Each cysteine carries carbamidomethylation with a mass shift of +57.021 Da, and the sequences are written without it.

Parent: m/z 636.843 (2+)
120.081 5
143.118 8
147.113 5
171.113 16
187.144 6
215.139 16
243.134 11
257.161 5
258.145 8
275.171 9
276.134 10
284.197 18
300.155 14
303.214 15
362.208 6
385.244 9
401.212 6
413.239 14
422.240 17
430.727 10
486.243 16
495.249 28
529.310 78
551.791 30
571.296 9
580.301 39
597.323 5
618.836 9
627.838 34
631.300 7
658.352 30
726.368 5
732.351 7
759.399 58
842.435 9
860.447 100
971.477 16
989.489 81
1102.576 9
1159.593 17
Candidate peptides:
- LGIETTEPERK (0.99)
Mods: none
Formula: C54H93N15O20
Explained intensity: 88%
Cleavages seen: 9 of 10
Protein: Hexokinase-2 (HXK2, P83776)
Position in protein: 369-379
Neutral mass: 1271.671 Da
Peaks accounted for: a2 at 143.118, y1 at 147.113, b2 at 171.113, internal IE-CO at 215.139, internal IE at 243.134, b3 at 284.197, internal GIE at 300.155, y2 at 303.214, a4 at 385.244, b4 at 413.239, y7 2+ at 430.727, y8-H2O 2+ at 486.243, y8 2+ at 495.249, y4 at 529.310, y9 2+ at 551.791, y10-H2O 2+ at 571.296, y10 2+ at 580.301, b6-H2O at 597.323, precursor-H2O 2+ at 627.838, y5 at 658.352, b7-H2O at 726.368, y6 at 759.399, y7-H2O at 842.435, y7 at 860.447, y8-H2O at 971.477, y8 at 989.489, y9 at 1102.576, y10 at 1159.593

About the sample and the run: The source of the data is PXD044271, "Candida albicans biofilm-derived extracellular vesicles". Derived from Candida albicans. Proteomic identification of proteins carried by extracellular vesicles isolated from 48-h biofilms of Candida albicans, used to study the vesicles' roles in caspofungin tolerance, biofilm detachment and proteolytic activity. The deposited run covers vesicles from strain SC5314. Sample details: strain: SC5314; material: biofilm-derived extracellular vesicles; medium: RPMI 1640 with HEPES; time: 48 h biofilm growth. Protein digestion was performed with trypsin. The experiment used Q Exactive HF as its mass spectrometer.